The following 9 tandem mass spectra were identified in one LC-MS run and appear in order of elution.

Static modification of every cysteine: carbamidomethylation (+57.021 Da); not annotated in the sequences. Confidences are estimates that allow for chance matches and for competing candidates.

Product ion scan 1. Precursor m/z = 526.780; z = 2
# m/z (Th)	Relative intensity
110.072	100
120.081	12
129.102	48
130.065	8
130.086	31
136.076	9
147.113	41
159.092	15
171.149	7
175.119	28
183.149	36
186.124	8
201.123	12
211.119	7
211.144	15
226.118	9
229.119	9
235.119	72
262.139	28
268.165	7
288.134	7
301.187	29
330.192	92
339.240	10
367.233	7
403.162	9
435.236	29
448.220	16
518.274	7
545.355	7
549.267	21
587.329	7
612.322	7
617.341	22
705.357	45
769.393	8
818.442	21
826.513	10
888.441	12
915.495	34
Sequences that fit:
- HPLGVTWDK (0.99)
Theoretical neutral mass: 1051.5451 Da; Share of listed intensity explained: 75%; Taxon: Homo sapiens
Fragment ions: {"110.072": "immonium H", "330.192": "b3-18", "235.119": "b2", "129.102": "y1-18", "705.357": "y6", "147.113": "y1", "183.149": "internal PL-28", "915.495": "y8", "130.086": "y1-17", "262.139": "y2", "818.442": "y7", "549.267": "y4", "448.220": "y3", "159.092": "immonium W", "211.144": "internal PL", "888.441": "b8-18", "201.123": "internal VT", "403.162": "internal TWD", "288.134": "internal TW", "587.329": "b6-18", "268.165": "internal PLG", "367.233": "internal PLGV"}

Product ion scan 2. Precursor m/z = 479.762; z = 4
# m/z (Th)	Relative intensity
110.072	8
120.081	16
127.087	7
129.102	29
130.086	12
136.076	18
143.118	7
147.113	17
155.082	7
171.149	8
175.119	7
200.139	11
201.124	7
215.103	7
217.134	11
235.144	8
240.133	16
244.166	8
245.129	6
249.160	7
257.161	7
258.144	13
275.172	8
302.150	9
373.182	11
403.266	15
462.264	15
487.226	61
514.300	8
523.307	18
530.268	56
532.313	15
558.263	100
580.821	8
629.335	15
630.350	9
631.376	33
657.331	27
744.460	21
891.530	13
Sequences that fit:
- RSENAVVDGPFLVEKQK (0.99)
Theoretical neutral mass: 1915.0163 Da; Share of listed intensity explained: 83%; Taxon: Homo sapiens
Fragment ions: {"558.263": "b5", "487.226": "b4", "530.268": "a5", "631.376": "y5", "129.102": "y1-18", "657.331": "b6", "744.460": "y6", "523.307": "y9(2+)", "147.113": "y1", "120.081": "immonium F", "532.313": "y4", "629.335": "a6", "403.266": "y3", "258.144": "y2-17", "891.530": "y7", "130.086": "y1-17", "373.182": "b3", "217.134": "internal PF-28", "302.150": "internal GPF", "630.350": "y11(2+)", "514.300": "y4-18", "275.172": "y2", "580.821": "y10(2+)", "215.103": "internal VD", "127.087": "internal GP-28", "257.161": "y2-18", "155.082": "internal GP", "245.129": "internal PF"}

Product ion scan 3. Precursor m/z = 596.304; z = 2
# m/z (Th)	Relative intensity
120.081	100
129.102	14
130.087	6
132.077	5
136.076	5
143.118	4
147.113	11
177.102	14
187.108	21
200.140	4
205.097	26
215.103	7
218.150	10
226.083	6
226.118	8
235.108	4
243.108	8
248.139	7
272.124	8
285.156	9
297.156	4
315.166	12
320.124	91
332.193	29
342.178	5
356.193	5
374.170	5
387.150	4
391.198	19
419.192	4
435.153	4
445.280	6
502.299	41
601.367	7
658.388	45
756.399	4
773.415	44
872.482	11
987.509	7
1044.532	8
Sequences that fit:
- FGDVDGVGINAK (0.99)
Theoretical neutral mass: 1190.5932 Da; Share of listed intensity explained: 89%; Taxon: Homo sapiens
Fragment ions: {"120.081": "immonium F", "320.124": "b3", "658.388": "y7", "773.415": "y8", "502.299": "y5", "332.193": "y3", "205.097": "b2", "187.108": "internal DV-28", "391.198": "a4", "129.102": "y1-18", "177.102": "a2", "315.166": "y3-17", "872.482": "y9", "147.113": "y1", "218.150": "y2", "285.156": "internal GIN", "1044.532": "y11", "272.124": "internal GDV", "601.367": "y6", "987.509": "y10", "215.103": "internal DV", "445.280": "y4", "130.087": "y1-17", "356.193": "internal GINA", "200.140": "y2-18", "387.150": "internal GDVD", "419.192": "b4"}

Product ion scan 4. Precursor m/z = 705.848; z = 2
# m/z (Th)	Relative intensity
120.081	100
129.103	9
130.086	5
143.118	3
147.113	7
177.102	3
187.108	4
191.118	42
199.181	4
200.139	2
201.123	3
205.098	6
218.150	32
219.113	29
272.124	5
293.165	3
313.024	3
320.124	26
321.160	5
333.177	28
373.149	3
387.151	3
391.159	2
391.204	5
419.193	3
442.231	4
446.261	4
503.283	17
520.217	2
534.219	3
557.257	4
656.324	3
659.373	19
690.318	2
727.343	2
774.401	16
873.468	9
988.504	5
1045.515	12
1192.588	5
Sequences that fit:
- FAFGDVDGVGIN[Deamidated]AK (0.99)
Theoretical neutral mass: 1409.6827 Da; Share of listed intensity explained: 89%; Taxon: Homo sapiens
Fragment ions: {"120.081": "immonium F", "191.118": "a2", "218.150": "y2", "219.113": "b2", "333.177": "y3", "320.124": "internal FGD", "659.373": "y7", "503.283": "y5", "774.401": "y8", "1045.515": "y11", "873.468": "y9", "129.103": "y1-18", "147.113": "y1", "205.098": "internal FG", "988.504": "y10", "1192.588": "y12", "130.086": "y1-17", "272.124": "internal GDV", "446.261": "y4", "201.123": "y2-17", "177.102": "internal FG-28", "419.193": "internal FGDV", "387.151": "internal GDVD", "520.217": "b5-18", "391.159": "internal AFGD", "200.139": "y2-18"}

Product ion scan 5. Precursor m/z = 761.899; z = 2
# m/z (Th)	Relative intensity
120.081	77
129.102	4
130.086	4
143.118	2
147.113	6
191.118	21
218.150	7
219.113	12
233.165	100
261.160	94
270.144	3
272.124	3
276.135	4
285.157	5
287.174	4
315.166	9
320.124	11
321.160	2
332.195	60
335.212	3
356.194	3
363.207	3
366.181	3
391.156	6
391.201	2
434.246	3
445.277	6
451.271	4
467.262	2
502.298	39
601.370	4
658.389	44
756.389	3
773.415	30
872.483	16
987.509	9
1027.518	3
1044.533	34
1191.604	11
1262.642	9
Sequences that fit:
- LFAFGDVDGVGINAK (0.99)
Theoretical neutral mass: 1521.7827 Da; Share of listed intensity explained: 94%; Taxon: Homo sapiens
Fragment ions: {"233.165": "a2", "261.160": "b2", "120.081": "immonium F", "332.195": "b3", "658.389": "y7", "502.298": "y5", "1044.533": "y11", "773.415": "y8", "191.118": "internal FA-28", "872.483": "y9", "219.113": "internal FA", "320.124": "internal FGD", "1191.604": "b12", "315.166": "y3-17", "1262.642": "y13", "987.509": "y10", "218.150": "y2", "147.113": "y1", "445.277": "y4", "285.157": "internal GIN", "601.370": "y6", "129.102": "y1-18", "130.086": "y1-17", "276.135": "internal AFG", "272.124": "internal GDV", "356.194": "internal GINA", "756.389": "y8-17", "366.181": "internal FAF"}

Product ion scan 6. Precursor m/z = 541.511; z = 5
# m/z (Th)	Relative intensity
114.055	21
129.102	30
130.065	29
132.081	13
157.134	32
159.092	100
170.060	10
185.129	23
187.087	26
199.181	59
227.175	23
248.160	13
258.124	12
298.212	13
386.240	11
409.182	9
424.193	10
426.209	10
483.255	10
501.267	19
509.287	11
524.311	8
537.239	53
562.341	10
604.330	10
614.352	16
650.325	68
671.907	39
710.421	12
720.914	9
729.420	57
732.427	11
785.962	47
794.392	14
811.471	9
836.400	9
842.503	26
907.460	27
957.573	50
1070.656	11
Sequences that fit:
- [Acetyl]-AGTHQIWALLLDSGKLPKKNELTK (0.99)
Theoretical neutral mass: 2702.5119 Da; Share of listed intensity explained: 79%; Taxon: Homo sapiens
Fragment ions: {"159.092": "immonium W", "650.325": "b6", "199.181": "internal LL-28", "729.420": "y13(2+)", "537.239": "b5", "957.573": "y8", "785.962": "y14(2+)", "671.907": "y12(2+)", "157.134": "internal AL-28", "129.102": "y1-18", "842.503": "y15(2+)", "227.175": "internal LL", "185.129": "internal AL", "114.055": "b1", "248.160": "y2", "298.212": "internal ALL", "258.124": "internal WA", "710.421": "internal PKKNEL", "386.240": "internal SGKL", "1070.656": "y9", "732.427": "y6", "424.193": "internal GTHQ", "604.330": "y5", "409.182": "b4", "836.400": "b7", "811.471": "y21(3+)", "524.311": "y14(3+)"}

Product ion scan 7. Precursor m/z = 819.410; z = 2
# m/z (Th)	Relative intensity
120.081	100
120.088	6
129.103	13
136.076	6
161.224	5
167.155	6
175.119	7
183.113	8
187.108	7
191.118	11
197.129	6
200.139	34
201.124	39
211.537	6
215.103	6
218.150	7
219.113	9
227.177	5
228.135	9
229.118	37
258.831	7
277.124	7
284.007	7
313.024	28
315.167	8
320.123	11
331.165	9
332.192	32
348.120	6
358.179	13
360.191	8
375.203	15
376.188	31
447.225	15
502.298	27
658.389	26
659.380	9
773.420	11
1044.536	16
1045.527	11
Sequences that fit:
- N[Deamidated]LFAFGDVDGVGINAK (0.99)
Theoretical neutral mass: 1636.8097 Da; Share of listed intensity explained: 74%; Taxon: Homo sapiens
Fragment ions: {"120.081": "immonium F", "201.124": "a2", "229.118": "b2", "200.139": "y2-18", "332.192": "y3", "376.188": "b3", "502.298": "y5", "658.389": "y7", "1044.536": "y11", "447.225": "b4", "358.179": "b3-18", "129.103": "y1-18", "773.420": "y8", "320.123": "internal FGD", "191.118": "internal FA-28", "228.135": "internal IN", "219.113": "internal FA", "315.167": "y3-17", "187.108": "internal DV-28", "218.150": "y2", "215.103": "internal DV"}

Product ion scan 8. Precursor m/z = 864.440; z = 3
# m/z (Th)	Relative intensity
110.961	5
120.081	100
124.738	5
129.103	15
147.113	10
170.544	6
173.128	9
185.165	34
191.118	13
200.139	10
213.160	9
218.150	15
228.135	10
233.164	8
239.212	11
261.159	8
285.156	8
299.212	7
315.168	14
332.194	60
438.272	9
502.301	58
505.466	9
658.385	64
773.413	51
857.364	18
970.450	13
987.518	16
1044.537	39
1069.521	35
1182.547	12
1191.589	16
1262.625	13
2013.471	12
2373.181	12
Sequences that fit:
- LVGGERDPMNLFAFGDVDGVGINAK (0.99)
Theoretical neutral mass: 2590.2850 Da; Share of listed intensity explained: 81%; Taxon: Homo sapiens
Fragment ions: {"120.081": "immonium F", "658.385": "y7", "332.194": "y3", "502.301": "y5", "773.413": "y8", "1044.537": "y11", "1069.521": "b10", "185.165": "a2", "987.518": "y10", "1191.589": "y12", "129.103": "y1-18", "218.150": "y2", "315.168": "y3-17", "1262.625": "y13", "147.113": "y1", "200.139": "y2-18", "228.135": "internal NL", "213.160": "b2", "285.156": "internal GIN", "261.159": "internal LF", "233.164": "internal LF-28"}

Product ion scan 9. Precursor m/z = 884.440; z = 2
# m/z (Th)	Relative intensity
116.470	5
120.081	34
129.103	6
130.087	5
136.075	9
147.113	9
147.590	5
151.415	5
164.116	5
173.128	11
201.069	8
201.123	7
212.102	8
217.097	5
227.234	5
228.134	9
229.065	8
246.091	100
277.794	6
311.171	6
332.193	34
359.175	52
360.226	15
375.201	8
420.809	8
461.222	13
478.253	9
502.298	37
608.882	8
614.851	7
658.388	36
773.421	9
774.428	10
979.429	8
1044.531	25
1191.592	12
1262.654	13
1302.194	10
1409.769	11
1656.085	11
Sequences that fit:
- MNLFAFGDVDGVGINAK (0.99)
Theoretical neutral mass: 1766.8662 Da; Share of listed intensity explained: 66%; Taxon: Homo sapiens
Fragment ions: {"246.091": "b2", "359.175": "b3", "502.298": "y5", "658.388": "y7", "332.193": "y3", "120.081": "immonium F", "1044.531": "y11", "1191.592": "y12", "228.134": "internal NL", "773.421": "y8", "147.113": "y1", "229.065": "b2-17", "375.201": "internal NLF", "201.123": "y2-17", "129.103": "y1-18", "130.087": "y1-17"}

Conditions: organism=Homo sapiens. The fragments were produced by HCD.